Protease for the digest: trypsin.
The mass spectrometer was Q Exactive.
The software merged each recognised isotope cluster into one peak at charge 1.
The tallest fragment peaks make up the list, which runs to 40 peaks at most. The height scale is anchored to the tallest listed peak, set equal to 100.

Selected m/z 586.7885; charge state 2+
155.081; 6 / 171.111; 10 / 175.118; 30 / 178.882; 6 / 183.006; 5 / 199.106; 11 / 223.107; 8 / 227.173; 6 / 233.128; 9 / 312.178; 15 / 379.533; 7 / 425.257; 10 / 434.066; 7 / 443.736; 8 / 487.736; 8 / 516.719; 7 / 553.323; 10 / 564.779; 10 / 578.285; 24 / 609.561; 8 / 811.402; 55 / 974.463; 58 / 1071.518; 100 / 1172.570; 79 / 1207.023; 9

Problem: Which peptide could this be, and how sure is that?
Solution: TPYEEQLHR (99%)

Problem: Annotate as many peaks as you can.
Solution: 171.11 a2 | 175.12 y1 | 199.11 b2 | 312.18 y2 | 425.26 y3 | 487.74 y7(2+) | 553.32 y4 | 811.40 y6 | 974.46 y7 | 1071.52 y8 | 1172.57 parent

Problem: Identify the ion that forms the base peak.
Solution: Ion: y8. m/z: 1071.518. Corresponds to the last 8 residues (PYEEQLHR), charge 1+.